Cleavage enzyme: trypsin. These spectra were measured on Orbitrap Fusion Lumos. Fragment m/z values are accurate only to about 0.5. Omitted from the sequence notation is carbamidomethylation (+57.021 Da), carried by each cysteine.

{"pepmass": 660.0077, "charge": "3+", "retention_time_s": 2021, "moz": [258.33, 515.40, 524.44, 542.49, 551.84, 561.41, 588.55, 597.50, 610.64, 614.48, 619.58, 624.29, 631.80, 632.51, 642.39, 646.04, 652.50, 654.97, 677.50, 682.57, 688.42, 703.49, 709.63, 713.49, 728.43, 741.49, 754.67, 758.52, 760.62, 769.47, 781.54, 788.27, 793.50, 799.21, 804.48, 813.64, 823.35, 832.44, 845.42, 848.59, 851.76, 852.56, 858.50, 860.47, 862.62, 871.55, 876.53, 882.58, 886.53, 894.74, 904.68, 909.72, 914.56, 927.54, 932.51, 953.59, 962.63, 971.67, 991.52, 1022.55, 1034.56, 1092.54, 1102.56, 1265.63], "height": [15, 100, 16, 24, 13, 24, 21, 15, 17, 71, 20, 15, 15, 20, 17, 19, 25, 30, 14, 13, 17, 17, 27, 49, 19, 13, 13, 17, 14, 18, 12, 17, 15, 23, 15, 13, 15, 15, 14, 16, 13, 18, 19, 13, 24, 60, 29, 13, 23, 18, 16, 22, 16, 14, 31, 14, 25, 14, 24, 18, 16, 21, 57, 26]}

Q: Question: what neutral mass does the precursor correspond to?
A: 1977.001 Da, where the mass equals 3 times (m/z − 1.00728).

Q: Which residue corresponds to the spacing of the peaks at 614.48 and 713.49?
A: Between the peaks lies a gap of 99.01, matching valine (V), for which the residue mass is 99.07.

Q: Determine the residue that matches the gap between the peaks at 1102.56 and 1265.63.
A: A gap of 163.07 fits tyrosine (Y), residue mass 163.06.

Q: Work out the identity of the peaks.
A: y(5)+ 515.40, y(6)+ 614.48, y(7)+ 713.49, y(8)+ 876.53, y(9)+ 991.52, y(10)+ 1092.54, y(13)++ 709.63, y(16)++ 904.68, b(5)+ 561.41, b(8)+ 886.53, b(10)+ 1102.56, b(10)++ 551.84, b(11)+ 1265.63, b(11)-H2O++ 624.29, y(5)++ or a(3)+ 258.33, y(8)-H2O+ or a(8)+ 858.50

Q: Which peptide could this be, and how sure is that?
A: AVDKFPPMTDYVVPSGVR - 99%